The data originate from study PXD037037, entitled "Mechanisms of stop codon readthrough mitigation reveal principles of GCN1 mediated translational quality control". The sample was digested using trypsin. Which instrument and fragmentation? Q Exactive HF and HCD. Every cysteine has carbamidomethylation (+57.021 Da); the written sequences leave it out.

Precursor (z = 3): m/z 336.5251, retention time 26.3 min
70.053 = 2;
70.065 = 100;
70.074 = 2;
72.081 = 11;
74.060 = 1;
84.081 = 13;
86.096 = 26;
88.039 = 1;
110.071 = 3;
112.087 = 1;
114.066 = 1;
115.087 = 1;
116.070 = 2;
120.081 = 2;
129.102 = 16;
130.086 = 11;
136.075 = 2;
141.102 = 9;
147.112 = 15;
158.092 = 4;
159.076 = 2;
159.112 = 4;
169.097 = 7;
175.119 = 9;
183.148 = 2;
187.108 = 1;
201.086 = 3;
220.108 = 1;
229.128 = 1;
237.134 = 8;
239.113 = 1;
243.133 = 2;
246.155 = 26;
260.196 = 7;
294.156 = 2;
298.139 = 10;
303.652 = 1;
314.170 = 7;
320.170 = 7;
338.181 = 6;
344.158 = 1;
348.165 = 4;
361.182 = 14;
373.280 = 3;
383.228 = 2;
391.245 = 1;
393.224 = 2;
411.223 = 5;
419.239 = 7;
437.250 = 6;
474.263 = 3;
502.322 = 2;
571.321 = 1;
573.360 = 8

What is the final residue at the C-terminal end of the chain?
R, arginine.

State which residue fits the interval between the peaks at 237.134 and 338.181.
The residue matching the gap of 101.047 is threonine (T), residue mass 101.048.

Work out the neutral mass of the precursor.
It is 1006.553 Da, since (m/z − 1.00728) × 3 gives that value.

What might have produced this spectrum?
VHTVPLDAR [almost certain, 99%]

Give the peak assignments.
Imm-P at 70.065, Imm-V at 72.081, Imm-T at 74.060, Imm-L/I at 86.096, Imm-D at 88.039, Imm-H at 110.071, Imm-R-NH3 at 112.087, y1-NH3 at 158.092, y1 at 175.119, y2-NH3 at 229.128, b2 at 237.134, internal HT at 239.113, y2 at 246.155, b3-H2O at 320.170, b3 at 338.181, y3-NH3 at 344.158, y3 at 361.182, b4-H2O at 419.239, b4 at 437.250, y4 at 474.263, y5 at 571.321

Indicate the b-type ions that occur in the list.
b2, b3 and b4.

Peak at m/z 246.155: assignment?
mz=246.155; ion=y2; description=the last 2 residues (AR), charge 1+

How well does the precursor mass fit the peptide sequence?
From the calculated m/z, 336.5259, an error of -2.5 ppm follows.